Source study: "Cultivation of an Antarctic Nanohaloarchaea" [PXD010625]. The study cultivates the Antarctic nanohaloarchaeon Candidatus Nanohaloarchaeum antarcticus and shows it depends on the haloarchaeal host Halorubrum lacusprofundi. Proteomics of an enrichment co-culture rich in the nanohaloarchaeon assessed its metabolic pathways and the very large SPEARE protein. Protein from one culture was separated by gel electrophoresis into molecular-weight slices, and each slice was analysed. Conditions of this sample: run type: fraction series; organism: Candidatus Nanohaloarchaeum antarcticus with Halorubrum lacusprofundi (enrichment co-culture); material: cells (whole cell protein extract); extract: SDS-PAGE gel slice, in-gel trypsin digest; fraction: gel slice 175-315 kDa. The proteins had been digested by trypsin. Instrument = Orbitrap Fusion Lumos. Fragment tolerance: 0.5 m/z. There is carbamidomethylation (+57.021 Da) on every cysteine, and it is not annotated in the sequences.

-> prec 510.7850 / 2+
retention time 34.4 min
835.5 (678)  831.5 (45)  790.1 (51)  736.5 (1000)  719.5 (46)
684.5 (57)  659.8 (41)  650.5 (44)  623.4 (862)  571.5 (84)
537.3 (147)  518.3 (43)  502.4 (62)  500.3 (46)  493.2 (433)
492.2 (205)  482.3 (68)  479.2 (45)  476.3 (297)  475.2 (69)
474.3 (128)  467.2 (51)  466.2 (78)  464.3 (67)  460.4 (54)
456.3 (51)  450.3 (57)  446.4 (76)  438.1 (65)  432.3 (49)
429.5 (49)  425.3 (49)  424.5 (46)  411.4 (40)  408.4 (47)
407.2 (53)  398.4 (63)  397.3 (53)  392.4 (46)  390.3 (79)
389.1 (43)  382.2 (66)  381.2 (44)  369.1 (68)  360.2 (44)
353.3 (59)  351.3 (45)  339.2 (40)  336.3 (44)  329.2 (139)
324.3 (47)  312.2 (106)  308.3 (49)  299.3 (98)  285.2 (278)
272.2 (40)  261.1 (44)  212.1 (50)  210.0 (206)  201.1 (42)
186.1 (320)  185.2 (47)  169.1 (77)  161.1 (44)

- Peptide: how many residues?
  Peptide length = 9 residues.

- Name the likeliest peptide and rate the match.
  GQVLFFPGR
Confidence: 99%

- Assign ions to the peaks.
  169.1 → b2-NH3
186.1 → b2
285.2 → b3
312.2 → y3-NH3 or y5^2
329.2 → y3
381.2 → b4-NH3
398.4 → b4
476.3 → y4
623.4 → y5
736.5 → y6
835.5 → y7

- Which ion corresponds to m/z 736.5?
  The peak at m/z 736.5 is assigned to y6, which represents the last 6 residues (LFFPGR), charge 1+.

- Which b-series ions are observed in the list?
  b2, b3 and b4.